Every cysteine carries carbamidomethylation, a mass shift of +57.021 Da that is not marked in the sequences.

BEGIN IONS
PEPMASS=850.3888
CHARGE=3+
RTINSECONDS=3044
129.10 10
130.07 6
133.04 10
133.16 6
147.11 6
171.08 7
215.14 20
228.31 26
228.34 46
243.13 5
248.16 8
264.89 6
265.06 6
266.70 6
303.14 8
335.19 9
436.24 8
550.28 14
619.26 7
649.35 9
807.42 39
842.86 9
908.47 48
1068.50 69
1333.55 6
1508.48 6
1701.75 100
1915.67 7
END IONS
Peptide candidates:
1. EISTNSTSTTSSGDICTGTVNTSTK [probable, 90%]
PTMs: only the fixed ones | Mass error: -0.0 ppm | Matched intensity: 51% | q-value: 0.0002 | Species: Kingella kingae | Neutral mass: 2548.145 Da | Stretches of unproven order: E1-I2, S3-I15, G18-T19
Identified fragments: 129.10 (y1-H2O), 133.04 (C(cam) immonium), 147.11 (y1), 215.14 (a2), 243.13 (b2), 248.16 (y2), 335.19 (y3), 436.24 (y4), 550.28 (y5), 649.35 (y6), 807.42 (y8), 908.47 (y9), 1068.50 (y10)

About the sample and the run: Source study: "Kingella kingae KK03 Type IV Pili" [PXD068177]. Species sampled: Kingella kingae PYKK081. Proteolysis was carried out with trypsin. Acquisition was done on Orbitrap Exploris 480.